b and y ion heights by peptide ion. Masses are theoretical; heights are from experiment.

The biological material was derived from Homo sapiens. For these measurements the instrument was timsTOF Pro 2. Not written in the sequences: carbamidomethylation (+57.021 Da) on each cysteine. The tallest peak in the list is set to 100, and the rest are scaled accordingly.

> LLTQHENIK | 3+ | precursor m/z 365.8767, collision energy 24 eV
260.197 32 y2
374.240 19 y3
384.704 26 y6²⁺
435.227 29 y7²⁺
491.769 32 y8²⁺
503.282 20 y4
640.341 100 y5
768.400 51 y6
836.426 12 b7
869.448 22 y7

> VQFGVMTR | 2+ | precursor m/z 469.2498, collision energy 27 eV
228.134 9 b2
276.167 12 y2
375.203 3 b3
407.207 8 y3
506.276 7 y4
531.293 5 b5
563.297 45 y5
662.333 2 b6
710.365 100 y6
763.381 4 b7
838.424 18 y7

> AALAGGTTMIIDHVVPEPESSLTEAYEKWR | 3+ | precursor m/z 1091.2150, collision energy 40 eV
676.356 76 b14²⁺
774.381 61 b9
781.399 15 y5
798.389 100 y13²⁺
911.436 94 y15²⁺
951.985 77 b19²⁺
1039.017 73 b21²⁺
1082.526 62 y8
1444.710 42 y25²⁺

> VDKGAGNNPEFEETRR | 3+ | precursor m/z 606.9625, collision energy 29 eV
400.219 38 b4
532.262 80 y8²⁺
674.816 100 y11²⁺
690.353 70 y5
710.334 90 y12²⁺
738.845 32 y13²⁺
982.459 35 b10

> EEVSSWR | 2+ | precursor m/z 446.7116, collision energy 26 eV
361.198 22 y2
448.230 19 y3
535.262 100 y4
634.331 70 y5
763.373 15 y6

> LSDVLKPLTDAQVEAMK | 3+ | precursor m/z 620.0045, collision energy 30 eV
316.150 16 b3
349.190 19 y3
415.219 29 b4
478.233 19 y4
528.303 20 b5
541.808 40 b10²⁺
577.301 37 y5
577.327 19 b11²⁺
601.808 10 y11²⁺
641.356 20 b12²⁺
665.855 35 y12²⁺
705.360 24 y6
722.397 10 y13²⁺
753.451 21 b7
755.412 21 b14²⁺
771.932 27 y14²⁺
776.397 4 y7
829.445 100 y15²⁺
856.450 21 b16²⁺
866.535 14 b8
872.961 72 y16²⁺
891.424 14 y8
967.582 30 b9
992.472 19 y9
1082.609 9 b10
1105.556 18 y10
1153.646 4 b11
1202.609 15 y11
1330.703 4 y12

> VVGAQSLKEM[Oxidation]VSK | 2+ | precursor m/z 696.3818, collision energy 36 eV
256.166 100 b3
455.261 44 b5
609.291 62 y5
655.377 67 b7
737.386 28 y6
783.472 74 b8
850.470 45 y7
937.502 27 y8
1059.550 44 b10
1065.561 80 y9
1158.619 45 b11
1193.620 74 y11
1245.651 12 b12

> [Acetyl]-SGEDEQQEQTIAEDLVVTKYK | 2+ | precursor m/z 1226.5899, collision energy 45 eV
539.319 85 y4
638.387 100 y5
945.343 29 b8
1073.402 31 b9
1094.609 71 y9
1379.778 65 y12

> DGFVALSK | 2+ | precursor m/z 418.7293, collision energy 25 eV
234.145 45 y2
320.124 16 b3
347.229 27 y3
418.266 100 y4
419.193 14 b4
490.230 23 b5
517.334 79 y5
664.403 49 y6
690.346 2 b7
721.424 20 y7

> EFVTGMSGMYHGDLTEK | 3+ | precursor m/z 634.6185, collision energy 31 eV
276.155 83 y2
277.118 91 b2
376.187 93 b3
477.234 66 b4
490.287 60 y4
575.763 57 y10²⁺
619.280 94 y11²⁺
662.336 88 y6
665.296 33 b6
713.310 100 y13²⁺
763.834 71 y14²⁺
799.394 13 y7
813.369 82 y15²⁺
813.850 62 b15²⁺
1150.520 50 y10
1237.552 59 y11

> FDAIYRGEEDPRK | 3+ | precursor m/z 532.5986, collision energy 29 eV
263.103 27 b2
334.140 15 b3
383.698 12 b6²⁺
400.267 100 y3
447.224 7 b4
493.754 13 y8²⁺
515.294 8 y4
575.286 25 y9²⁺
631.828 40 y10²⁺
644.336 9 y5
667.347 45 y11²⁺
724.860 38 y12²⁺
725.341 13 b12²⁺
823.410 2 b7
830.400 15 y7
952.452 10 b8

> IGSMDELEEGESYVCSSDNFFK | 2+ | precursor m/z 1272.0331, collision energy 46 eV
555.293 100 y4
633.255 31 b6
746.339 83 b7
757.352 48 y6
844.384 45 y7
875.382 47 b8
1004.414 33 y8
1004.424 42 b9
1190.488 25 b11

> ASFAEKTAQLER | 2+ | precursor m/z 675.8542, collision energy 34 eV
306.145 52 b3
377.182 96 b4
417.246 66 y3
506.225 70 b5
545.304 100 y4
616.341 57 y5
717.389 13 y6
735.367 64 b7
845.484 76 y7
934.463 52 b9
974.527 67 y8
1045.564 49 y9
1047.547 30 b10